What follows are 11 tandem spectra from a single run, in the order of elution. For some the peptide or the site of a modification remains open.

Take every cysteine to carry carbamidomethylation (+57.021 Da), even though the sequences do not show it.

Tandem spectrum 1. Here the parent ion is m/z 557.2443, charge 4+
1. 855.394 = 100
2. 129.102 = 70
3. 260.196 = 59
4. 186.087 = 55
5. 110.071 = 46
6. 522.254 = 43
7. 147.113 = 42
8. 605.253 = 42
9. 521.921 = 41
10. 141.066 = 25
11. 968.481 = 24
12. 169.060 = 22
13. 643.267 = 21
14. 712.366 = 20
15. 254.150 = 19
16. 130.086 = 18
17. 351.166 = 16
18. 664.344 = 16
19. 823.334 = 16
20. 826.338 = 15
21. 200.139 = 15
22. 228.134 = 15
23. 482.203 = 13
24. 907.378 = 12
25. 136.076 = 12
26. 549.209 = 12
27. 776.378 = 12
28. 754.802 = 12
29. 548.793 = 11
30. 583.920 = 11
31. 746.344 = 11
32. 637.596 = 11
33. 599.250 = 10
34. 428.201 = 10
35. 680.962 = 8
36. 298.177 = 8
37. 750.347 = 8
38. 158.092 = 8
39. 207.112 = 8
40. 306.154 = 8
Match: ANINPAHVDSEDHM(ox)ESNMAK - 0.65 / ANINPAHVDSEDHMESNM(ox)AK - 0.25
The site of the modification is ambiguous.
Identified fragments for the leading candidate: y1-H2O at 129.102, b2 at 186.087, imm H at 110.071, y1 at 147.113, y16 3+ at 605.253, b2-NH3 at 169.060, y17 3+ at 643.267, y1-NH3 at 130.086, y14 2+ at 823.334, y7 at 826.338, y2-H2O at 200.139, y8 2+ at 482.203, y16 2+ at 907.378, y13 2+ at 754.802, y18 3+ at 680.962, a2 at 158.092, int PAH at 306.154

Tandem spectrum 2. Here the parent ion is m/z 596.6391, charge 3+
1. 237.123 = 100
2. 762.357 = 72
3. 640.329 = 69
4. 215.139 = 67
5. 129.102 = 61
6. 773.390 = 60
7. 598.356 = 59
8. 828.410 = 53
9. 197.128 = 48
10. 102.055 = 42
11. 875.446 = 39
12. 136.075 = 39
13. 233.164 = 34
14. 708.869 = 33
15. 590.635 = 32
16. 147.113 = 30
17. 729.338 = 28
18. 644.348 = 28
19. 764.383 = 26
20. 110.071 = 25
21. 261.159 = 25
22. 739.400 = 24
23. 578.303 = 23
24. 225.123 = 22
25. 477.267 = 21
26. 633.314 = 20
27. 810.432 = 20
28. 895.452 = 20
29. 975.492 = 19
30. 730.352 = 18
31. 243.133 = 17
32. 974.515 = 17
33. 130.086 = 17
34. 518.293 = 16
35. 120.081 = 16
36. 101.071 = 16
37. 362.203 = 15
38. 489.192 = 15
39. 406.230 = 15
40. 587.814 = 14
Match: ELEEANKVIEDQKDK - 0.99
Identified fragments: y6 at 762.357, a2 at 215.139, y1-H2O at 129.102, y13 2+ at 773.390, a1 at 102.055, y7 at 875.446, y12 2+ at 708.869, parent-H2O 3+ at 590.635, y1 at 147.113, y11 2+ at 644.348, y13-H2O 2+ at 764.383, b10 2+ at 578.303, b2-H2O at 225.123, y5 at 633.314, b8-H2O at 895.452, b2 at 243.133, y8 at 974.515, y1-NH3 at 130.086, y4 at 518.293, imm Q at 101.071
Probably mixed in: TYGGHGEQM(ox)AVYASTAK/3 at m/z 596.27, with y4 at 406.230, y5 at 477.267, y6 at 640.329, y7 at 739.400, y8 at 810.432

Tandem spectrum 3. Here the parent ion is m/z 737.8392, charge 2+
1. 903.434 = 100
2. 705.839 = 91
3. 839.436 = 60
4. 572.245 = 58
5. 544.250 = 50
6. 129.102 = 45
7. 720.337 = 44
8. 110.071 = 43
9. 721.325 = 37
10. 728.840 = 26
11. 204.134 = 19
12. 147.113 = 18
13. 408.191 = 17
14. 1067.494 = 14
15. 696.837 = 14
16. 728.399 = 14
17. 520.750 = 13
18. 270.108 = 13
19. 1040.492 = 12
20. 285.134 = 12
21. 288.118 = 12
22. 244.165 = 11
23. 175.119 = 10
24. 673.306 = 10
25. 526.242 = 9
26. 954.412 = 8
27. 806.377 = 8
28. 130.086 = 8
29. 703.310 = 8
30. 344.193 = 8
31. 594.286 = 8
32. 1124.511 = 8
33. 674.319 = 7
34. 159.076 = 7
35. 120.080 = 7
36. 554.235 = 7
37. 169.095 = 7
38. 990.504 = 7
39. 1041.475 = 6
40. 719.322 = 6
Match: GTEFHPGNNIGM(ox)GK - 0.99
Identified fragments: y9 at 903.434, parent-CH4SO 2+ at 705.839, y9-CH4SO at 839.436, b5 at 572.245, a5 at 544.250, y1-H2O at 129.102, imm H at 110.071, parent-H2O 2+ at 728.840, y2 at 204.134, y1 at 147.113, y4 at 408.191, b10 at 1067.494, y10 2+ at 520.750, b3-H2O at 270.108, y10 at 1040.492, int FH at 285.134, b3 at 288.118, b9 at 954.412, y8 at 806.377, y1-NH3 at 130.086, y4-CH4SO at 344.193, y11 2+ at 594.286, b11 at 1124.511, b2 at 159.076, imm F at 120.080, b5-H2O at 554.235

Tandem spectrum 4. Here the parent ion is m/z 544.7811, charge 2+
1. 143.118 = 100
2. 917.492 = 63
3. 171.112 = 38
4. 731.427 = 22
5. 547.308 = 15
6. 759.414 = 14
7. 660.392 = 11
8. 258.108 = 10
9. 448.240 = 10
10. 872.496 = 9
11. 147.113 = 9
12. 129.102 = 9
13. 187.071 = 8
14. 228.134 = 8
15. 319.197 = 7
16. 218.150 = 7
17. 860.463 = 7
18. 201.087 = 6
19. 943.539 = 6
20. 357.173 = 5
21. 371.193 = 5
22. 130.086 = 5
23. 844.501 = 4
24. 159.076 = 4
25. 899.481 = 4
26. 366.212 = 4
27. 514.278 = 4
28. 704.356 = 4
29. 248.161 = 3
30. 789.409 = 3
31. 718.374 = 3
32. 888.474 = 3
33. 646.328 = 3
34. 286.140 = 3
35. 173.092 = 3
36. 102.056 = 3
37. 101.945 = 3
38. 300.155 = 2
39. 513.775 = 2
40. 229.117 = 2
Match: AEVATDIVDR - 0.90
Identified fragments: b2 at 201.087, b4 at 371.193, y7 at 789.409, y6 at 718.374, y8 at 888.474, a2 at 173.092, imm E at 102.056, b3 at 300.155
Probably mixed in: AVGEAIVEATK/2 at m/z 544.30, with y1 at 147.113, b2 at 171.112, b3 at 228.134, y2 at 248.161, y3 at 319.197, b4 at 357.173, y4 at 448.240, y5 at 547.308, y6 at 660.392, y7 at 731.427, y9 at 917.492

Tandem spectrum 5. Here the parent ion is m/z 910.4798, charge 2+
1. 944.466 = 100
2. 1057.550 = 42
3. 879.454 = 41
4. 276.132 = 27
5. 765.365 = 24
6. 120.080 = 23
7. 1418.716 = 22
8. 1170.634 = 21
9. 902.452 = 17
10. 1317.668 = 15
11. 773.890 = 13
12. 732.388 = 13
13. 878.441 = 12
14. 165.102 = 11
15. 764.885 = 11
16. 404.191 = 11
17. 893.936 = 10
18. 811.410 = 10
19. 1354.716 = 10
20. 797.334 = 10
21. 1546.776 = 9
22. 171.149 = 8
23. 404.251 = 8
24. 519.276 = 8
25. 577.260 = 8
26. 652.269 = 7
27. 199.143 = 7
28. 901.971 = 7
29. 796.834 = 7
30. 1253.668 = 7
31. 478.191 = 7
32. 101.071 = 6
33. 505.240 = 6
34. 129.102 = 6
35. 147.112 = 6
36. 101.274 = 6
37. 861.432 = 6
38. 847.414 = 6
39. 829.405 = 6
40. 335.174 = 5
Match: VVFNGNSEAIQKIDASK - 0.60 / anything else - 0.40
Identified fragments: imm F at 120.080, y15 2+ at 811.410, a2 at 171.149, b2 at 199.143, parent-NH3 2+ at 901.971, imm Q at 101.071, y1-H2O at 129.102, y1 at 147.112
Probably mixed in: FQQTM(ox)ILPDNVDKEK/2 at m/z 911.45, with b2 at 276.132, b3 at 404.191, y3 at 404.251, b4 at 505.240, y4 at 519.276, y6 at 732.388, b6 at 765.365, y7 at 847.414, b7 at 878.441, y8 at 944.466, y9 at 1057.550, y10 at 1170.634, y11 at 1317.668, y12 at 1418.716, y13 at 1546.776

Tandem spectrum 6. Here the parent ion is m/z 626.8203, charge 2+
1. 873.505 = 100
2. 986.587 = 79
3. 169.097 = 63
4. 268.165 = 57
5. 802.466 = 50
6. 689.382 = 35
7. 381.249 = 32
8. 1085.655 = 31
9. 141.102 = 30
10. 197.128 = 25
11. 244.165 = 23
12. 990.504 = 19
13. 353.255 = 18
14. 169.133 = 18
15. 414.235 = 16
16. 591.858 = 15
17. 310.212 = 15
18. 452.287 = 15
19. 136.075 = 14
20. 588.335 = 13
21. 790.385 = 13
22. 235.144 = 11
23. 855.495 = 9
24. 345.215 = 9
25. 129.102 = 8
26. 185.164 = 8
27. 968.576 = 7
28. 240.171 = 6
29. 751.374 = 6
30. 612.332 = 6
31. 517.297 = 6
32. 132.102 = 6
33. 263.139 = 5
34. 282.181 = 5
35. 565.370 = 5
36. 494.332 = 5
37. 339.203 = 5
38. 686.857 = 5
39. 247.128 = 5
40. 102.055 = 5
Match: VYSIQQVMER - 0.60 / anything else - 0.40
Identified fragments: y8 at 990.504, imm Y at 136.075, y6 at 790.385, a2 at 235.144, b2 at 263.139, imm E at 102.055

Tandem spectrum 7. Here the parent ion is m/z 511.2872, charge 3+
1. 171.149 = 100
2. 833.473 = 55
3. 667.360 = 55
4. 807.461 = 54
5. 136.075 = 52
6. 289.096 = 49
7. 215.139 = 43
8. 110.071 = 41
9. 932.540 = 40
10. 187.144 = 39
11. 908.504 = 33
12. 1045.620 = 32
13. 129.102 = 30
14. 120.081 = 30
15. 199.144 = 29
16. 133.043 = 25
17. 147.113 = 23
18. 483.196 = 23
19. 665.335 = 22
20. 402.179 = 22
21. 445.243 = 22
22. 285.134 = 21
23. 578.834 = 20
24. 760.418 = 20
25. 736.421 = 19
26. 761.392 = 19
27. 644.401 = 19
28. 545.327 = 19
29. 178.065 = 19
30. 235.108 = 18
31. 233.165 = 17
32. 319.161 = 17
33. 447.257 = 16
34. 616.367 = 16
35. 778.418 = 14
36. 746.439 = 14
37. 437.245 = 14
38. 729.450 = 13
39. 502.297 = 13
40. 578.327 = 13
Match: VVCQIVSSLVKGDK - 0.99
Identified fragments: a2 at 171.149, y8 at 833.473, y12 2+ at 667.360, y9 at 932.540, y10 at 1045.620, y1-H2O at 129.102, b2 at 199.144, imm C(cam) at 133.043, y1 at 147.113, int CQI at 402.179, y12 3+ at 445.243, y11-NH3 2+ at 578.834, y3 at 319.161, y4 at 447.257, y7 at 746.439
Probably mixed in: ITYVVDIAK/2 at m/z 511.30, with b2 at 215.139, y5 at 545.327, y6 at 644.401, y7 at 807.461, y8 at 908.504

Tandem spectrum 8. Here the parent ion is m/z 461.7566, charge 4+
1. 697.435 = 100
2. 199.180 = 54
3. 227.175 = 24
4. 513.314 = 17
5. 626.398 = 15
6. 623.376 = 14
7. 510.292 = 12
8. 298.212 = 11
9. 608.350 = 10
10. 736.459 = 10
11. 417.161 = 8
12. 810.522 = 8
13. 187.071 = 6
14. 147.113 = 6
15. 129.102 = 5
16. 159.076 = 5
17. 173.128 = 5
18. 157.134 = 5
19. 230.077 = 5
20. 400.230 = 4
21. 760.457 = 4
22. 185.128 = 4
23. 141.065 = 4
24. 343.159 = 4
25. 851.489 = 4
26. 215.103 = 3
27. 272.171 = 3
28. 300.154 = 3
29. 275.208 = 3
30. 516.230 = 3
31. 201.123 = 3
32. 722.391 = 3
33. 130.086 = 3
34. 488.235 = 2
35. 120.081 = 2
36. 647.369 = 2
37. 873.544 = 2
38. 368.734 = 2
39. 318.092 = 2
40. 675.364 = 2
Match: VDSDVIDNLIIKEDKK - 0.90
Identified fragments: y10 2+ at 608.350, b4 at 417.161, y1 at 147.113, y1-H2O at 129.102, y6 at 760.457, b2 at 215.103, y2 at 275.208, b5 at 516.230, y1-NH3 at 130.086, a5 at 488.235, y5 at 647.369, y7 at 873.544
Probably mixed in: IIAILQPR/2 at m/z 462.30, with b2 at 227.175, y2 at 272.171, b3 at 298.212, y3 at 400.230, y4 at 513.314, y5 at 626.398, y6 at 697.435, y7 at 810.522

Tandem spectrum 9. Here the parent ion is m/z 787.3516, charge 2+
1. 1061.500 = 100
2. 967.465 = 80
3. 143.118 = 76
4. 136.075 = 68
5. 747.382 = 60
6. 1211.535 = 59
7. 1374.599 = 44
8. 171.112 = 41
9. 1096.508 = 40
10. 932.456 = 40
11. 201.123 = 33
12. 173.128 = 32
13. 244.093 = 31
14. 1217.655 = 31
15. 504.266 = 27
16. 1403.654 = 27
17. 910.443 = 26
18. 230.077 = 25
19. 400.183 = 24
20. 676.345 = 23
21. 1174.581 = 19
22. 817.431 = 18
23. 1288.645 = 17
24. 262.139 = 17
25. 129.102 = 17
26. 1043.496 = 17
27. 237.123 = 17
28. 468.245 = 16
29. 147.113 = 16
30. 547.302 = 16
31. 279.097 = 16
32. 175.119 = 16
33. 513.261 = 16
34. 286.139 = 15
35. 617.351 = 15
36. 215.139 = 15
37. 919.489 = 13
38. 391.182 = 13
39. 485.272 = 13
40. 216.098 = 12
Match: GLGYDANGDGCFSIK - 0.60 / anything else - 0.40
Identified fragments: a2 at 143.118, imm Y at 136.075, b2 at 171.112, y1-H2O at 129.102, y1 at 147.113
Probably mixed in: AVDNIEDAEILEDK/2 at m/z 787.38, with y2 at 262.139, b3 at 286.139, y3 at 391.182, b4 at 400.183, y4 at 504.266, y5 at 617.351, y7 at 817.431, y8 at 932.456, y9 at 1061.500, y10 at 1174.581, y12 at 1403.654

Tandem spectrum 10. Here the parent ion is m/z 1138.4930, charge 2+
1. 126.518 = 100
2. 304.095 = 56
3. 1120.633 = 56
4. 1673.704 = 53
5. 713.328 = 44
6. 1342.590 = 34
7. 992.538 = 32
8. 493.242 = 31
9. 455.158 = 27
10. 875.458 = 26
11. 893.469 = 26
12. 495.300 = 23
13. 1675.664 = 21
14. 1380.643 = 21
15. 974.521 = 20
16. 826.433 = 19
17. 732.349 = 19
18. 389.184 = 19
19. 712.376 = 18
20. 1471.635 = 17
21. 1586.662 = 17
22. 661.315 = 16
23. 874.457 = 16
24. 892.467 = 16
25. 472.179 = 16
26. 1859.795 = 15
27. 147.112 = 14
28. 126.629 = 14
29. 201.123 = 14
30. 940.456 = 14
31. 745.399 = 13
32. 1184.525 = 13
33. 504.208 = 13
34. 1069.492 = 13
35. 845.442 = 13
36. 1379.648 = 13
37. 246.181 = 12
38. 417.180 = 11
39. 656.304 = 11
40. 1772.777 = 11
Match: GMDISVSDEGTDENLGYSCVK - 0.99
Identified fragments: b3 at 304.095, y15 at 1673.704, y6 at 713.328, y12 at 1342.590, y4 at 493.242, y3-NH3 at 389.184, y13 at 1471.635, y14 at 1586.662, y17 at 1859.795, y1 at 147.112, int IS at 201.123, y8 at 940.456, y10 at 1184.525, b5 at 504.208, y9 at 1069.492, y2 at 246.181, b4 at 417.180, y5 at 656.304, y16 at 1772.777

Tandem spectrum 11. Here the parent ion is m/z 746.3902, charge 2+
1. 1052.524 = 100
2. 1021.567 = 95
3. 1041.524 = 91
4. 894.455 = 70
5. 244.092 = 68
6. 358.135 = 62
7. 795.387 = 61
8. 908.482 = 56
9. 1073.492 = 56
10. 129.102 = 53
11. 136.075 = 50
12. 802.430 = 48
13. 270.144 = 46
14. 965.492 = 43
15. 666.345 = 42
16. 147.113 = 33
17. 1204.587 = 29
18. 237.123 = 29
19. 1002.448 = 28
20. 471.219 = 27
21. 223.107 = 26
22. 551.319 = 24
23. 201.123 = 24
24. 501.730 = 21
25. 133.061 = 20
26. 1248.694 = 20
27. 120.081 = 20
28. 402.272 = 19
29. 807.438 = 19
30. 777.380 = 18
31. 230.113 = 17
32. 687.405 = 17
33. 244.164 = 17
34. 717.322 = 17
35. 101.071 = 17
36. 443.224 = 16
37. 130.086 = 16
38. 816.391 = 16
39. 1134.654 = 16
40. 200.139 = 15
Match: DQNILTNTGLFQK - 0.99
Identified fragments: y9 at 1021.567, b2 at 244.092, b3 at 358.135, y8 at 908.482, y1-H2O at 129.102, y1 at 147.113, b4 at 471.219, y11 at 1248.694, imm F at 120.081, y7 at 807.438, imm Q at 101.071, a4 at 443.224, y1-NH3 at 130.086, y10 at 1134.654
Probably mixed in: MKAEEQVADAISYDDAVAALK/3 at m/z 746.70, with y4 at 402.272, y7 at 687.405, b6 at 717.322, y8 at 802.430, b7 at 816.391, y9 at 965.492, b9 at 1002.448, y10 at 1052.524, b10 at 1073.492

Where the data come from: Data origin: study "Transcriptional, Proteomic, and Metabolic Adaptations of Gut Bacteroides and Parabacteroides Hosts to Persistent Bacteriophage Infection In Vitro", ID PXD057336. The study asks how gut Bacteroides and Parabacteroides hosts adapt to persistent phage infection (crAss-like and other phages), allowing phage and host to coexist. Four phage-host pairs were serially co-cultured with phage, or without phage as controls, for 5 days in FAB medium, with 4 biological replicates each. Cell pellets and culture supernatants were collected at mid-log phase on day 5 for proteomics. The protease used was trypsin. Instrument and fragmentation method: Orbitrap Exploris 480, HCD.